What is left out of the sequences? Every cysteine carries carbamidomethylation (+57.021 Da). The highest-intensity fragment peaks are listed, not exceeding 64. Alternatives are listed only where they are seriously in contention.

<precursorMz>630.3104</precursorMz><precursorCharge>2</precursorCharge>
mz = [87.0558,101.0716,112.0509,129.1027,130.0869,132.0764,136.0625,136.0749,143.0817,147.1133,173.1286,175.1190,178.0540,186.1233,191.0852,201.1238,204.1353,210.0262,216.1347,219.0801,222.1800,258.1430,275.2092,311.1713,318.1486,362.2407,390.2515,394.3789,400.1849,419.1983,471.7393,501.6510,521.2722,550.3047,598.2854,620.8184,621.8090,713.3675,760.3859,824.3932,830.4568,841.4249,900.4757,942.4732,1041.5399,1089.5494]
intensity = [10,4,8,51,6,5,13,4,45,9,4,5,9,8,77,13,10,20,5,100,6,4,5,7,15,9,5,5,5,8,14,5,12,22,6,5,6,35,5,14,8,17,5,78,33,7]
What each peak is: 147.11 is y1; 275.21 is y2; 362.24 is y3; 550.30 is y5; 713.37 is y6; 841.42 is y7; 942.47 is y8; 471.74 is y8++; 1041.54 is y9; 521.27 is y9++; 219.08 is b2; 318.15 is b3; 419.20 is b4; 129.10 is y1-H2O; 130.09 is y1-NH3; 824.39 is y7-NH3; 191.09 is a2; 173.13 is int(VT-CO); 201.12 is int(VT); 216.13 is int(SK); 101.07 is imm. Q; 136.07 is imm. Y
Leading candidate: SMVTQYGMSKK
Probability correct: 99%
Modified residues: none | Error: +1.0 ppm | Intensity explained: 72% | Measured neutral mass: 1258.606 Da | Order not fixed by the main ion series: S1-M2, G7-M8

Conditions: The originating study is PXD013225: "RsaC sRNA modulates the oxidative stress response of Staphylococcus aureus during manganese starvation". The sample analysed here came from Staphylococcus aureus. Cytoplasmic protein extracts from cells grown 6 h, trypsin digestion, label-free spectral count nanoLC-MS/MS (TripleTOF 5600 or Q Exactive), in triplicate. Sample conditions: material: cytoplasmic proteins; method: label-free nanoLC-MS/MS. Proteins were proteolysed with trypsin.